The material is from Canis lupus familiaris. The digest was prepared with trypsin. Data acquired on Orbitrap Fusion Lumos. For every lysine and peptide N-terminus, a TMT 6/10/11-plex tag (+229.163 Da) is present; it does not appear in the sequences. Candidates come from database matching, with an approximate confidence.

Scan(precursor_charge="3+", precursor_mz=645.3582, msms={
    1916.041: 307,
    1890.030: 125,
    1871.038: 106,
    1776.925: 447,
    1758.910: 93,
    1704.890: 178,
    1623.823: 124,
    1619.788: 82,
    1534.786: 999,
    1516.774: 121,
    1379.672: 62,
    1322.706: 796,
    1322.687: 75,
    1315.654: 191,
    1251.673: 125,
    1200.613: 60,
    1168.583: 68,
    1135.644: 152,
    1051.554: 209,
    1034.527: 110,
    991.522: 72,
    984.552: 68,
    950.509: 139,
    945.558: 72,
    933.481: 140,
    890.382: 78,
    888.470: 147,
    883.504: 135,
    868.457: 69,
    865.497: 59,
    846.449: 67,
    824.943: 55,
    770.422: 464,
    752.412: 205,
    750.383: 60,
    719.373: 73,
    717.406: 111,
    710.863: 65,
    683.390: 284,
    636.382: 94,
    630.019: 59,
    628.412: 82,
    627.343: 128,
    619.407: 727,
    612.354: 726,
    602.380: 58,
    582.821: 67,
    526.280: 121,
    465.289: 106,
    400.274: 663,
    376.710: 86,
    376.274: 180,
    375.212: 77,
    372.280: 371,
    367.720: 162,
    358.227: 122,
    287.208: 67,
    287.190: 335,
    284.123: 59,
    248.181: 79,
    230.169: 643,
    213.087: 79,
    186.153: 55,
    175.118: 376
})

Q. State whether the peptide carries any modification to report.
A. Nope.

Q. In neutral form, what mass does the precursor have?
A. It is 1933.053 Da, since (m/z − 1.00728) × 3 gives that value.

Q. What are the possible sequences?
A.
1. GLPDASLTSEDSKR: 99%

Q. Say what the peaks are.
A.
175.118: y1
213.087: PD internal
230.169: cleaved tag
284.123: PDA internal
287.190: b1
367.720: y4^2+
372.280: a2
400.274: b2
526.280: y7^2+
582.821: y8^2+
602.380: y3-NH3
612.354: b4
619.407: y3
683.390: b5
710.863: y11-NH3^2+
717.406: y4-NH3
719.373: y11^2+
752.412: b6-H2O
770.422: b6
846.449: y5-NH3
865.497: b7-H2O
883.504: b7
933.481: y6-NH3
950.509: y6
984.552: b8
1034.527: y7-NH3
1051.554: y7
1251.673: y9
1315.654: b11
1322.706: y10
1516.774: y12-H2O
1534.786: y12

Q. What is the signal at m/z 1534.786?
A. The peak at m/z 1534.786 comes from y12, that is, the last 12 residues (PDASLTSEDSKR), charge 1+.